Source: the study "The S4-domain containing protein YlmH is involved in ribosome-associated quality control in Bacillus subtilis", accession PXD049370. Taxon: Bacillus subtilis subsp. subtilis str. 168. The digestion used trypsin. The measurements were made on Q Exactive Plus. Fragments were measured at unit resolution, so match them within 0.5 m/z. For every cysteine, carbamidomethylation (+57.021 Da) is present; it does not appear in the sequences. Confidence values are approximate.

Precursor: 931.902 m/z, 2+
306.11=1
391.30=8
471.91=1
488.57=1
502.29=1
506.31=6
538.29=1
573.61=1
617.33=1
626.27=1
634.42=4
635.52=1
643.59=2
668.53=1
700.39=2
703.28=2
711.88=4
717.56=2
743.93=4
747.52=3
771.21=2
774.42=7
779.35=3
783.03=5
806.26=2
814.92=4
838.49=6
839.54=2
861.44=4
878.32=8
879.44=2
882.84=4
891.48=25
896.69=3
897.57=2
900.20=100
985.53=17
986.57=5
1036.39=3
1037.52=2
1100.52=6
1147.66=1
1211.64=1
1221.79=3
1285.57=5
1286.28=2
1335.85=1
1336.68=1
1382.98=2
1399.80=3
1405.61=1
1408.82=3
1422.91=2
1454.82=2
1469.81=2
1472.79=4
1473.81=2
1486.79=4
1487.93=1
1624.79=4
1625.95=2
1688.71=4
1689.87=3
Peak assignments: 391.30: y3 +TDR | 506.31: y4 +D | 634.42: y5 +K | 838.49: y7 +GM[Oxidation] | 985.53: y8 +F | 1100.52: y9 +D | 1285.57: y11 +GQ | 1399.80: y12 +N | 1486.79: y13 +S | 743.93: y13^2 | 779.35: y14^2 +A | 814.92: y15^2 +A | 878.32: b9 | 1472.79: b14 | 1688.71: b16 +TD | 1469.81: y13-NH3 | 861.44: b9-NH3 | 635.52: y5 13C | 839.54: y7 13C | 879.44: b9 13C | 986.57: y8 13C | 1473.81: b14 13C | 1487.93: y13 13C | 1689.87: b16 13C
Match: SFAASNGQDFGM[Oxidation]KDTDR
Assignment confidence: almost certain
Also possible: -
Calculated mass: 1861.7901 Da
Explained intensity: 34%
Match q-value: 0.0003
From protein: DNA topoisomerase 4 subunit A (parC, Q45066)
Position in protein: 522-538
Residues the ladder does not order: S1-F2, G7-Q8, G11-M12, T15-D16